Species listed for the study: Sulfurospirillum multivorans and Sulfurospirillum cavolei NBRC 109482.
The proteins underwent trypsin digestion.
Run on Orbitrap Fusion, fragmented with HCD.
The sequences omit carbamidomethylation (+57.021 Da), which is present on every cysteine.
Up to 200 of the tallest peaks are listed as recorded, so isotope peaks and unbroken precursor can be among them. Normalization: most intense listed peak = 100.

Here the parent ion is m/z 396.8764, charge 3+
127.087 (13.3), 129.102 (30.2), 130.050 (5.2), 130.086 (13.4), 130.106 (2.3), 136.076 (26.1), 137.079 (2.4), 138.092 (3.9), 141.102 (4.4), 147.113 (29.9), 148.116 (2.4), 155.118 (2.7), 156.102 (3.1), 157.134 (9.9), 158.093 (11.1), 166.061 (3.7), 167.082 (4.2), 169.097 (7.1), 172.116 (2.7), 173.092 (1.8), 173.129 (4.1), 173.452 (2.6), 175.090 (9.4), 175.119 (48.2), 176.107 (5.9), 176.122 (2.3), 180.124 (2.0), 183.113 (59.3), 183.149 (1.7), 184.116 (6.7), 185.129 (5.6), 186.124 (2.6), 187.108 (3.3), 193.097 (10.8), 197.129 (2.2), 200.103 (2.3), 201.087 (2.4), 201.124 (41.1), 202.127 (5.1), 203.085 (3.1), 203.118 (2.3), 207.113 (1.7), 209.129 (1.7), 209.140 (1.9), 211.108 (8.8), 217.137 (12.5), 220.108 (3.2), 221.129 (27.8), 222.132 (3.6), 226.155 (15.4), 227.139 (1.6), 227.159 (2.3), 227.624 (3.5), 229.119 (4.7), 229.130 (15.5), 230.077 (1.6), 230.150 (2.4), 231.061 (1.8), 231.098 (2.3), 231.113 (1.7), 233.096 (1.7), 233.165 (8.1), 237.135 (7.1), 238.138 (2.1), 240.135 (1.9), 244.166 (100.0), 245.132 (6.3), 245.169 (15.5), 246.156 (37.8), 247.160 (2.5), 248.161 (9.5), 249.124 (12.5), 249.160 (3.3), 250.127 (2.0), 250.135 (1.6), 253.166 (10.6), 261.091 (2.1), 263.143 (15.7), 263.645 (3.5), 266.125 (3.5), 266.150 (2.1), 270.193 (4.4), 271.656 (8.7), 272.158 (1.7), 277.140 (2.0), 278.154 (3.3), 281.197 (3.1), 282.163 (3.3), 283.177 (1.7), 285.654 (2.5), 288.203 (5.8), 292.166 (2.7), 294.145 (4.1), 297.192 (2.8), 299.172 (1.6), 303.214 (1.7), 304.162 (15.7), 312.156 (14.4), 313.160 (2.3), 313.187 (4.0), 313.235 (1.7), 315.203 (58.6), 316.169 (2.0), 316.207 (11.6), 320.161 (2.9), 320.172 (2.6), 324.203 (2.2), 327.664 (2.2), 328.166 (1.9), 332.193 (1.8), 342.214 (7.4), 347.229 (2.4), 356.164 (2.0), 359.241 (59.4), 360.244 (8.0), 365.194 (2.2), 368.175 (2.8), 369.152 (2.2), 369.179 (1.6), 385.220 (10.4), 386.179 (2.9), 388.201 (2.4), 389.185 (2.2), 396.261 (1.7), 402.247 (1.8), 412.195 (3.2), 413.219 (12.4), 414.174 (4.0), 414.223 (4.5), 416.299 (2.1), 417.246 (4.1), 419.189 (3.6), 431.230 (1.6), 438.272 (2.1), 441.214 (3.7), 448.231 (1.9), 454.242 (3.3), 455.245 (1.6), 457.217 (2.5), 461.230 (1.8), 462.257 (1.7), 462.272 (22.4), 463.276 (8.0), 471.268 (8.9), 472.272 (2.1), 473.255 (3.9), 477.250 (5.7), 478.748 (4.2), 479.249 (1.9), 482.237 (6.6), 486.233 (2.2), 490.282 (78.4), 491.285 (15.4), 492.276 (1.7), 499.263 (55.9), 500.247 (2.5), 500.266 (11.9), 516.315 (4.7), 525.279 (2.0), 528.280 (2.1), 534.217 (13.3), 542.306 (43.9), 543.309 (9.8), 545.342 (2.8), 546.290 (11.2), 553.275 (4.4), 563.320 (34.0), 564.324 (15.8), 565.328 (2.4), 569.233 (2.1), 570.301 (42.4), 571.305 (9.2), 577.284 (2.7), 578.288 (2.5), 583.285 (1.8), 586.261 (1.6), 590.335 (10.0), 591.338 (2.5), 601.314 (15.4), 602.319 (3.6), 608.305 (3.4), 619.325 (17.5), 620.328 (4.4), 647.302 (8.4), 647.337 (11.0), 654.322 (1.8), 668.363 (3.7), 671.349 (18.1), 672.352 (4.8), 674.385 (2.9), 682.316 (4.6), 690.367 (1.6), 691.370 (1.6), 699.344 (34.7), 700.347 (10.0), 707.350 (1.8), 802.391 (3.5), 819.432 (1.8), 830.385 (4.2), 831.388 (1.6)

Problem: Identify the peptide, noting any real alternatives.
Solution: IRDNAEMLAR (almost certain, 99%)

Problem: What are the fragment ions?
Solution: 175.119 -> y1 +R | 246.156 -> y2 +A | 359.241 -> y3 +L | 180.124 -> y3 2+ | 490.282 -> y4 +M | 619.325 -> y5 +E | 690.367 -> y6 +A | 270.193 -> b2 +IR | 385.220 -> b3 +D | 499.263 -> b4 +N | 250.135 -> b4 2+ | 570.301 -> b5 +A | 285.654 -> b5 2+ | 699.344 -> b6 +E | 830.385 -> b7 +M | 158.093 -> y1-NH3 | 229.130 -> y2-NH3 | 342.214 -> y3-NH3 | 472.272 -> y4-H2O | 473.255 -> y4-NH3 | 601.314 -> y5-H2O | 253.166 -> b2-NH3 | 127.087 -> b2-NH3 2+ | 482.237 -> b4-NH3 | 553.275 -> b5-NH3 | 277.140 -> b5-NH3 2+ | 682.316 -> b6-NH3 | 471.268 -> a4 | 542.306 -> a5 | 671.349 -> a6 | 802.391 -> a7 | 316.169 -> internal MLA | 386.179 -> internal RDN | 457.217 -> internal RDNA | 176.122 -> y1 isotope | 247.160 -> y2 isotope | 360.244 -> y3 isotope | 491.285 -> y4 isotope | 500.266 -> b4 isotope | 543.309 -> a5 isotope | 571.305 -> b5 isotope | 602.319 -> y5-H2O isotope | 620.328 -> y5 isotope | 672.352 -> a6 isotope | 700.347 -> b6 isotope | 831.388 -> b7 isotope

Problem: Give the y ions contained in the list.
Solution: y1, y2, y3, y4, y5 and y6.